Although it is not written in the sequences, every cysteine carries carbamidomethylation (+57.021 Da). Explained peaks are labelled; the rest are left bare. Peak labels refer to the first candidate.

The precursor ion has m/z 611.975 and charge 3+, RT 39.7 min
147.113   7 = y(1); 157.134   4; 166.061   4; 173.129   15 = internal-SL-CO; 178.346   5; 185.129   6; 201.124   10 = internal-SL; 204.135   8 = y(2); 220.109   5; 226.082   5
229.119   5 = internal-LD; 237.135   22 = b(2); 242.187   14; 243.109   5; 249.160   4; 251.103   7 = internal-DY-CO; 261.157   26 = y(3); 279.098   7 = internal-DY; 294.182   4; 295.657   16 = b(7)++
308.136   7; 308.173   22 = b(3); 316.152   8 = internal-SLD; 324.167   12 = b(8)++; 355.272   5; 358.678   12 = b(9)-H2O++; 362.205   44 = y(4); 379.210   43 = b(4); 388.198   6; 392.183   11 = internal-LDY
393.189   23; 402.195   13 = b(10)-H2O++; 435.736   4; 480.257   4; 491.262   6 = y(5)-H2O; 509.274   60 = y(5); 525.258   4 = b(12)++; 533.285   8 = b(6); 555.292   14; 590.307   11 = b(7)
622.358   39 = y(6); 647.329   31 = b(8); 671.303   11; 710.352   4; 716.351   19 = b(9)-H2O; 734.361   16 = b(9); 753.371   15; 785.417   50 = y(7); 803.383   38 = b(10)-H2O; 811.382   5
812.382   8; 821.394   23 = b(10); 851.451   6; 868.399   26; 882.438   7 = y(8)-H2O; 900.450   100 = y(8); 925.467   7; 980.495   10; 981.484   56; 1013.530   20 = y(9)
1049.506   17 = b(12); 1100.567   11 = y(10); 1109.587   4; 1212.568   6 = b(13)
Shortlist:
1. VHAAPGGGSSLDYLFTGGK - firm
Elemental formula: C82H124N22O26
Monoisotopic mass: 1832.9057 Da
Explained intensity: 73%
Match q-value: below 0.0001
Neutral mass: 1832.903 Da
Probable co-eluting peptide: LKIDSWFGTR (2+), giving b(2) 242.187, b(3) 355.272, y(4) 480.257, y(6) 753.371, y(7) 868.399, y(8) 981.484

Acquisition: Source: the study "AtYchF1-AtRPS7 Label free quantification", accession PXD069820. The specimen is from Arabidopsis thaliana. Total protein from 11-day-old whole seedlings, chloroform-methanol precipitation, urea lysis, DTT/iodoacetamide, overnight tryptic digestion, C18 desalting; label-free LC-MS/MS on an Orbitrap Fusion Lumos. Sample details: material: whole seedlings; time: 11 days old. enzyme=trypsin. The spectra come from Orbitrap Fusion Lumos, and fragmentation was by HCD.